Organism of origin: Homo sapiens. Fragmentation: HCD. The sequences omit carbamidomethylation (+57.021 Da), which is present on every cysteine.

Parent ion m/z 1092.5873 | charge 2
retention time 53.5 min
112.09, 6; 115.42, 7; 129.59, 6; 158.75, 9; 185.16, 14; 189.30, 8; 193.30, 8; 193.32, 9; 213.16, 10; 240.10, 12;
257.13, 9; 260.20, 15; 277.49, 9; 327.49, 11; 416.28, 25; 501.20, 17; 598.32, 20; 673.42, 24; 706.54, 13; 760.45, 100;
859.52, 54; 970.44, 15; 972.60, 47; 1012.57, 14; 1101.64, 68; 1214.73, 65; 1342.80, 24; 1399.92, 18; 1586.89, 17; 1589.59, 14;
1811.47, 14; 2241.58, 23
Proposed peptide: IVEQQDEQLELVSGSIGVLK
Reliability: near certain
PTMs: none
Elemental formula: C95H162N24O34
Theoretical neutral mass: 2183.1685 Da
Explained intensity: 73%
Protein match: Syntaxin-6 (STX6, O43752)
Protein positions: 165-184
Observed mass: 2183.160 Da
Marked peaks: 760.45 y8 | 1101.64 y11 | 1214.73 y12 | 859.52 y9 | 972.60 y10 | 416.28 y4 | 673.42 y7 | 1342.80 y13 | 598.32 b5 | 501.20 int EQQD | 1586.89 y15 | 260.20 y2 | 970.44 b8 | 185.16 a2 | 213.16 b2